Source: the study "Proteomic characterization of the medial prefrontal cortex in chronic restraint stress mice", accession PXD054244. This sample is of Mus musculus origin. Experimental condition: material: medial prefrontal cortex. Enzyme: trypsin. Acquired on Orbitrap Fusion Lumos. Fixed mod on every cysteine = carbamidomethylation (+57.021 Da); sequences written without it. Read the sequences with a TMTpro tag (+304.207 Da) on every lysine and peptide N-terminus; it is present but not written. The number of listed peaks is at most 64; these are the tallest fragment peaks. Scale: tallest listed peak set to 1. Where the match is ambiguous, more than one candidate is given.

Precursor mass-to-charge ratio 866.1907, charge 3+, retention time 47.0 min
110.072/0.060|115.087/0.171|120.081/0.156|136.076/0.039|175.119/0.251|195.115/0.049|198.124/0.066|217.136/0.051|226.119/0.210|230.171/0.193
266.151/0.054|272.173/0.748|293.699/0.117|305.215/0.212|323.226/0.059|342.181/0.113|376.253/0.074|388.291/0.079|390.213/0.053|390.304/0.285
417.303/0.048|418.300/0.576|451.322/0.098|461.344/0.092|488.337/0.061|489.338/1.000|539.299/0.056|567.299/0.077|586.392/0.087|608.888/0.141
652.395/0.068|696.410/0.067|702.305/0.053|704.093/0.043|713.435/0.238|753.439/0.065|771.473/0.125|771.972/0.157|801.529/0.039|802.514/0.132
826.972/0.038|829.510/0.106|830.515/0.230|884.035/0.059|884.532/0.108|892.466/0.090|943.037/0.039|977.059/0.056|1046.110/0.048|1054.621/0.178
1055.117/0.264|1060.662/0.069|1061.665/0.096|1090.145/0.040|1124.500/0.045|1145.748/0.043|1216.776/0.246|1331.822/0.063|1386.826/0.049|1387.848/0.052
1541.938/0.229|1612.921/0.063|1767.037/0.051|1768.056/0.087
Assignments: [(175.12, "y1 +R"), (390.21, "y3 +SQ"), (713.44, "y6 +PLL"), (1145.75, "y7 +K"), (1216.78, "y8 +A"), (608.89, "y8²⁺"), (1331.82, "y9 +D"), (1541.94, "y11 +PL"), (771.47, "y11²⁺"), (1767.04, "y13 +PQ"), (884.04, "y13²⁺"), (1054.62, "y16²⁺ +PPF"), (1090.15, "y17²⁺ +A"), (418.30, "b1 +I"), (489.34, "b2 +A"), (586.39, "b3 +P"), (830.52, "b5 +PF"), (696.41, "y6-NH3"), (1046.11, "y16-NH3²⁺"), (390.30, "a1"), (461.34, "a2"), (195.12, "int. PP"), (198.12, "int. PQ-CO"), (226.12, "int. PQ"), (266.15, "int. APP"), (342.18, "int. PPF"), (567.30, "int. PPFPQ"), (120.08, "imm F"), (305.22, "intact tag"), (771.97, "y11²⁺ M+1"), (884.53, "y13²⁺ M+1"), (1055.12, "y16²⁺ M+1")]
Possible sequences:
1) IAPPFPQPLDAKPLLSQR | 0.99
Molecular formula: C109[13C]14H200N26[15N]4O30
Calculated monoisotopic mass: 2595.5398 Da
Precursor error: +4.0 ppm
Matched intensity: 65%
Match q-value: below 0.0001
Protein: Leucine-rich repeat-containing protein 7 (Lrrc7, Q80TE7)